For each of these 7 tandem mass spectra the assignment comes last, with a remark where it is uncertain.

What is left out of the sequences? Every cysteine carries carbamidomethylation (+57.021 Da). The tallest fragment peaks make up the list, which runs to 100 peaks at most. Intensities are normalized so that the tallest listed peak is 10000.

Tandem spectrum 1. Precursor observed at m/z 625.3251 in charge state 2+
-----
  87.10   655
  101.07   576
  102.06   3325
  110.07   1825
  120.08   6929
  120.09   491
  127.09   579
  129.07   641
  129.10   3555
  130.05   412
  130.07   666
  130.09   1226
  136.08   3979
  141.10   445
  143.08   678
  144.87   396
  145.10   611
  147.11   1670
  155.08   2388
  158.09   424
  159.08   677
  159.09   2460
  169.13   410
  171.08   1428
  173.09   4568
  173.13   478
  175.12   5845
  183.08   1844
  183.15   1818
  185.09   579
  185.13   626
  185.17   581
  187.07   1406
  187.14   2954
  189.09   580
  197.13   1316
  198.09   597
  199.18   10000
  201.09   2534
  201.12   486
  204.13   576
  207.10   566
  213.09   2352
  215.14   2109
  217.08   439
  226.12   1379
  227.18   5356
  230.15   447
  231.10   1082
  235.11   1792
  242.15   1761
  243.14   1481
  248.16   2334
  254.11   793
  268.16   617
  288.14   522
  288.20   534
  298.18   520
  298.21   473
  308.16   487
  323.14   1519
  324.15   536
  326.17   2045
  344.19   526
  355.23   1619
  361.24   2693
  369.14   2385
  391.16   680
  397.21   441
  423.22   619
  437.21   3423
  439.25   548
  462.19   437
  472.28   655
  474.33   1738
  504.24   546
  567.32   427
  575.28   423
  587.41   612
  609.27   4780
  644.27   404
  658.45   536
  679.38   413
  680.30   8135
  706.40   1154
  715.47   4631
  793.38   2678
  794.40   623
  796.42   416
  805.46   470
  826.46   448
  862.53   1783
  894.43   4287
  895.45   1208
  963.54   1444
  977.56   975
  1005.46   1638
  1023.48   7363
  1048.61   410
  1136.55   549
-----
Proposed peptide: LLETLAGDFDR
Reliability: firm
Could also be: none
Identified fragments: 102.06 = immonium E, 120.08 = immonium F, 158.09 = y1-NH3, 175.12 = y1, 199.18 = a2, 227.18 = b2, 242.15 = internal LAG, 391.16 = internal AGDF, 437.21 = y3, 439.25 = b4-H2O, 609.27 = y5, 680.30 = y6, 793.38 = y7, 894.43 = y8, 1005.46 = y9-H2O, 1023.48 = y9, 1136.55 = y10

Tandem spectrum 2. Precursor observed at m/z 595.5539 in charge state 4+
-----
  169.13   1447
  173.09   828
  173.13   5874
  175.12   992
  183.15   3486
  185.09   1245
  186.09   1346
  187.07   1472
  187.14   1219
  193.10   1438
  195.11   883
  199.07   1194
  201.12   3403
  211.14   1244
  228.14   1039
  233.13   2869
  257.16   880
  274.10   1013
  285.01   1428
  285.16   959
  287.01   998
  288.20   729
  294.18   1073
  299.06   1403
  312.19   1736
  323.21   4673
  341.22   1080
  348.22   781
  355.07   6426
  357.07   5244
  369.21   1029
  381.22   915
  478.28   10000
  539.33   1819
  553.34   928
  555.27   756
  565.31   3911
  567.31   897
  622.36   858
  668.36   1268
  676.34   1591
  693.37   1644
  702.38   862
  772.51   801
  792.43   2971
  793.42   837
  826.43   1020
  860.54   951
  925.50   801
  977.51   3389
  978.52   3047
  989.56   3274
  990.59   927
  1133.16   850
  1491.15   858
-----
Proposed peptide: ADPLTGIASEGYAGVGQVQSPPKH
Reliability: good
Could also be: none
Identified fragments: 187.07 = b2, 228.14 = internal AGV, 274.10 = internal SEG, 285.16 = internal VGQ, 294.18 = internal PLT-H2O, 312.19 = internal PLT, 323.21 = internal PPK, 369.21 = internal PLTG, 381.22 = y3, 478.28 = y4, 553.34 = internal PLTGIA, 565.31 = y5, 567.31 = y11++, 668.36 = b7, 676.34 = y6-NH3, 693.37 = y6, 792.43 = y7, 826.43 = b9, 977.51 = y9

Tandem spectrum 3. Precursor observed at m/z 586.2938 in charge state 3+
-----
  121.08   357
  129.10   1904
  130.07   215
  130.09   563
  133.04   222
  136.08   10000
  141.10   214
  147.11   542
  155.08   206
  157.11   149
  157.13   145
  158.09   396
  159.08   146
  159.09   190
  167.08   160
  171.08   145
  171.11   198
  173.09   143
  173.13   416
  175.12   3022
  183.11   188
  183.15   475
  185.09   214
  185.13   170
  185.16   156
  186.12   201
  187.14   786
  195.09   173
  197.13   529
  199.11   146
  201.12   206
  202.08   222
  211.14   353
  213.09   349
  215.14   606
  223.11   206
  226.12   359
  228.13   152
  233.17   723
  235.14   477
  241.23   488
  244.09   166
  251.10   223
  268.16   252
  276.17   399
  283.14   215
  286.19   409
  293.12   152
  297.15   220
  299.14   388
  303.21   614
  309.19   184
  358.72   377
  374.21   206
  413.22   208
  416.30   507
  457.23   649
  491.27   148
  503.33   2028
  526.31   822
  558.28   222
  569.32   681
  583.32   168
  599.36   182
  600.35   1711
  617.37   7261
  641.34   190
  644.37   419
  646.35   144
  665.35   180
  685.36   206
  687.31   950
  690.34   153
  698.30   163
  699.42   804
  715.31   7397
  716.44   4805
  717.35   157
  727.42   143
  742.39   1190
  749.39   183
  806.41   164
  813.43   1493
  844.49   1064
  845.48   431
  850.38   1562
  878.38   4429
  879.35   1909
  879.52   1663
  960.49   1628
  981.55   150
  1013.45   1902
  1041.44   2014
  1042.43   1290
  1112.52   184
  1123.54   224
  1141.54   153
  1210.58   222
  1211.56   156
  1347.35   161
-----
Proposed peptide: RNWEEYYVNSIKR
Reliability: good
Could also be: none
Identified fragments: 136.08 = immonium Y, 157.11 = y1-H2O, 158.09 = y1-NH3, 159.09 = immonium W, 173.13 = internal SI-CO, 175.12 = y1, 183.11 = internal SI-H2O, 201.12 = internal SI, 202.08 = internal NS, 286.19 = y2-NH3, 293.12 = internal EY, 303.21 = y2, 309.19 = y5++, 358.72 = y6++, 416.30 = y3, 457.23 = b3, 503.33 = y4, 599.36 = y5-H2O, 600.35 = y5-NH3, 617.37 = y5, 699.42 = y6-NH3, 715.31 = b5, 716.44 = y6, 850.38 = a6, 878.38 = b6, 1013.45 = a7, 1041.44 = b7

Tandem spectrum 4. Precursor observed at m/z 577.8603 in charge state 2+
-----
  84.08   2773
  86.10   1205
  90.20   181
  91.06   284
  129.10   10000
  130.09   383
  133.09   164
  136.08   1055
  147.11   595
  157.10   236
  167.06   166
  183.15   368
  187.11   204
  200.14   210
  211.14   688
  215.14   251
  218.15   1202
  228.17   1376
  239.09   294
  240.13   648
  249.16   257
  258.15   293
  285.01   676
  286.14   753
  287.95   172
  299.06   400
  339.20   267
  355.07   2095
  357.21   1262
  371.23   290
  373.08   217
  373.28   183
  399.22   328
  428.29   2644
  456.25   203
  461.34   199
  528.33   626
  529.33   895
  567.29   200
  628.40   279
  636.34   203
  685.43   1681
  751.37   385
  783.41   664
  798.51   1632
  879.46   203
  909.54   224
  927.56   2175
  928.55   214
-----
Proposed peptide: VKELGVTPIAK
Reliability: firm
Could also be: none
Identified fragments: 84.08 = immonium K-NH3, 86.10 = immonium L/I, 129.10 = y1-H2O, 130.09 = y1-NH3, 147.11 = y1, 157.10 = internal GV, 200.14 = y2-H2O, 211.14 = b2-NH3, 218.15 = y2, 228.17 = b2, 240.13 = internal KE-H2O, 258.15 = internal KE, 339.20 = b3-H2O, 357.21 = b3, 371.23 = internal KEL, 399.22 = internal ELGV, 428.29 = y4, 528.33 = y10++, 529.33 = y5, 628.40 = y6, 685.43 = y7, 798.51 = y8, 909.54 = y9-H2O, 927.56 = y9

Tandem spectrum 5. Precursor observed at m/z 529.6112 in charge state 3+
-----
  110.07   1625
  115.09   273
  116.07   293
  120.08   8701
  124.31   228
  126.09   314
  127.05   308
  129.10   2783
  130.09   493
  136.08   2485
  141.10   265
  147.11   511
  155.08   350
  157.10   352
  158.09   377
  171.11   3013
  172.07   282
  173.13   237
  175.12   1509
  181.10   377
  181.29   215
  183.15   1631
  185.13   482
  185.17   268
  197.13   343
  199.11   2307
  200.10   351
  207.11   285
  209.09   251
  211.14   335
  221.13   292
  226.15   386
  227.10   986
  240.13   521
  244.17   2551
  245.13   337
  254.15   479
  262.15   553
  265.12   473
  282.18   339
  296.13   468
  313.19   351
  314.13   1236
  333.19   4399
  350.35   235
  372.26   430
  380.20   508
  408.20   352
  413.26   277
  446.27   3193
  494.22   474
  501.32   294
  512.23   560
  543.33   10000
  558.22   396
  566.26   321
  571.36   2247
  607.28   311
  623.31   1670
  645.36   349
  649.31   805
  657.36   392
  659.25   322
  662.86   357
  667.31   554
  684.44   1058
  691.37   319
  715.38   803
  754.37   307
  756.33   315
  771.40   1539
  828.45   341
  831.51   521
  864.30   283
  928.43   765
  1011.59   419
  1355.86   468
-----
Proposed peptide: PTPESPM(+15.99)FLAQKPK
Reliability: firm
Could also be: none
Identified fragments: 120.08 = immonium F, 129.10 = y1-H2O, 130.09 = y1-NH3, 147.11 = y1, 171.11 = a2, 181.10 = b2-H2O, 199.11 = b2, 226.15 = y2-H2O, 244.17 = y2, 313.19 = internal LAQ, 314.13 = internal PES, 372.26 = y3, 408.20 = internal M(+15.99)FL, 494.22 = b5-H2O, 512.23 = b5, 571.36 = y5, 684.44 = y6, 756.33 = b7, 831.51 = y7

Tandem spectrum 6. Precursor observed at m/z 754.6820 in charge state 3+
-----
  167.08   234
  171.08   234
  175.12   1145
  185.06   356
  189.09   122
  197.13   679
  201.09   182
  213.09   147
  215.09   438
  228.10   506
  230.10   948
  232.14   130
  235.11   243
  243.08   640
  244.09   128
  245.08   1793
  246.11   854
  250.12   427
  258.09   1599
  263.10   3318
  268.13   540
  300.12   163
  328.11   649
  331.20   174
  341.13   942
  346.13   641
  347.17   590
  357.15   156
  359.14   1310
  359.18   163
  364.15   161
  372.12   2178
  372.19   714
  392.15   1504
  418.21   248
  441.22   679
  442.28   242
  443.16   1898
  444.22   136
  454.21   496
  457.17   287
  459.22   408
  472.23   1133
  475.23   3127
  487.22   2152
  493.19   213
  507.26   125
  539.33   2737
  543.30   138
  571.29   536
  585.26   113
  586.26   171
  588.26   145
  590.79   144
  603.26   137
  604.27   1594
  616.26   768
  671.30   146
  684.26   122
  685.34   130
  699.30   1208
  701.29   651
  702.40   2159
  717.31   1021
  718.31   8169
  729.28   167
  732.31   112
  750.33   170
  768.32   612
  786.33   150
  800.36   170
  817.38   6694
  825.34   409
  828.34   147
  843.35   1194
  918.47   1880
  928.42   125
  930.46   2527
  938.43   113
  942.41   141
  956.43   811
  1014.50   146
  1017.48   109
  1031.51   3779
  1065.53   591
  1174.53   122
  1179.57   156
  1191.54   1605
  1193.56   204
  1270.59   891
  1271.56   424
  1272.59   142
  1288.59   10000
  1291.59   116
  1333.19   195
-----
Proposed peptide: (-17.03)-QIFDETSGLPCTLVNEGAGDR
Reliability: firm
Could also be: none
Identified fragments: 171.08 = internal TS-H2O, 175.12 = y1, 189.09 = internal TS, 197.13 = a2, 228.10 = internal TSG-H2O, 230.10 = internal PC-CO, 235.11 = internal FD-CO, 244.09 = internal NE, 245.08 = internal DE, 246.11 = internal TSG, 258.09 = internal PC, 263.10 = internal FD, 328.11 = internal DET-H2O, 341.13 = internal PCT-H2O, 346.13 = internal DET, 347.17 = y3, 359.14 = internal PCT, 392.15 = internal FDE, 418.21 = y4, 459.22 = a4, 472.23 = internal LPCT, 475.23 = y5, 487.22 = b4, 493.19 = internal FDET, 507.26 = y10-H2O++, 571.29 = internal PCTLV, 586.26 = y6-H2O, 588.26 = a5, 604.27 = y6, 616.26 = b5, 699.30 = b6-H2O, 701.29 = y7-NH3, 717.31 = b6, 718.31 = y7, 786.33 = b7-H2O, 800.36 = y8-NH3, 817.38 = y8, 843.35 = b8-H2O, 930.46 = y9, 956.43 = b9-H2O, 1014.50 = y10-NH3, 1031.51 = y10, 1174.53 = y11-NH3, 1191.54 = y11, 1270.59 = y12-H2O, 1271.56 = y12-NH3, 1288.59 = y12

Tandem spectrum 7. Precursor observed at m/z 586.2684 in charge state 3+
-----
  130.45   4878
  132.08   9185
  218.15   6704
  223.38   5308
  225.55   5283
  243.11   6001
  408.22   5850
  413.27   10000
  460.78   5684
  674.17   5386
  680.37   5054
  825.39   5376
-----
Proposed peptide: NQM(+15.99)AMNPHHTVFDAK
Reliability: speculative
Could also be: NQMAM(+15.99)NPHHTVFDAK (speculative)
Identified fragments (top candidate): 218.15 = y2, 243.11 = b2, 680.37 = y6

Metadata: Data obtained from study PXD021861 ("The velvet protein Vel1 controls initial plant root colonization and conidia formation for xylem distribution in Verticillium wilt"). Biological source: Verticillium dahliae JR2. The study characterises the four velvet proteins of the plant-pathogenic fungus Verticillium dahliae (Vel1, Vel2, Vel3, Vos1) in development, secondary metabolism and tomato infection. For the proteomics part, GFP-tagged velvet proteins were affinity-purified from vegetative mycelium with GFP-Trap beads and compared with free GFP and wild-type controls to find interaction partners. Protease for the digest: trypsin. Instrument | Q Exactive HF. Fragments with a clear isotope pattern were recalculated as singly charged ions.